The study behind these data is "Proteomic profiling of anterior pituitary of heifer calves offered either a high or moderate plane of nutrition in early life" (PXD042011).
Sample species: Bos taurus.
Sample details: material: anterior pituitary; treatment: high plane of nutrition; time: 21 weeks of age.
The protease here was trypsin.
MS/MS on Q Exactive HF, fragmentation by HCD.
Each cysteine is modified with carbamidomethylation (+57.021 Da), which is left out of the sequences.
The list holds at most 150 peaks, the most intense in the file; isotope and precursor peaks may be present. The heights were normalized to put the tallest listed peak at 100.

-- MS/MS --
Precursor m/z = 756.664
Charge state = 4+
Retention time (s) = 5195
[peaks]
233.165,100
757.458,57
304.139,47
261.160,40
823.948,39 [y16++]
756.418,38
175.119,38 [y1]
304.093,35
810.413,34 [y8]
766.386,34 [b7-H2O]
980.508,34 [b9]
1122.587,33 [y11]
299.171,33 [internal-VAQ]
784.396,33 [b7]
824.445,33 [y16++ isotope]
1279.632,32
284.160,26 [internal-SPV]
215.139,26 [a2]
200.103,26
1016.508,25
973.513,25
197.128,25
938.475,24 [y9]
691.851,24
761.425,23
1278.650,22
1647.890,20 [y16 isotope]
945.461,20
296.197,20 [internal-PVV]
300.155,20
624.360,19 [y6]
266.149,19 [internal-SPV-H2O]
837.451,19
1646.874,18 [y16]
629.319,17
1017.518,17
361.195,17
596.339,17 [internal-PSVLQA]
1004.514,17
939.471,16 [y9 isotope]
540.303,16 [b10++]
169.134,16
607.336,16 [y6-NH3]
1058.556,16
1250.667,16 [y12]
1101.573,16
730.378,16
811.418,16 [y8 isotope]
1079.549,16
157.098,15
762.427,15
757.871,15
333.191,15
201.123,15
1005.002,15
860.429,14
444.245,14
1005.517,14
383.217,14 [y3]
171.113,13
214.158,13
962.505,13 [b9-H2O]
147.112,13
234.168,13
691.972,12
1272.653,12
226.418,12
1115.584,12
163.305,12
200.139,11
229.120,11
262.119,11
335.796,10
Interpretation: ELSRNPSPVVAQVPSVLQALQGEGALAHR
Assignment confidence: 0.90
Formula: C131H219N41O41 | Calculated monoisotopic mass: 3022.6312 Da | Cleavages seen: 11 of 28 | Organism: Bos taurus | Measured neutral mass: 3022.627 Da | Order taken from the database: E1-S7, P8-V9, A11-V13, P14-L17, A19-L20, G22-E23, G24-L26, A27-H28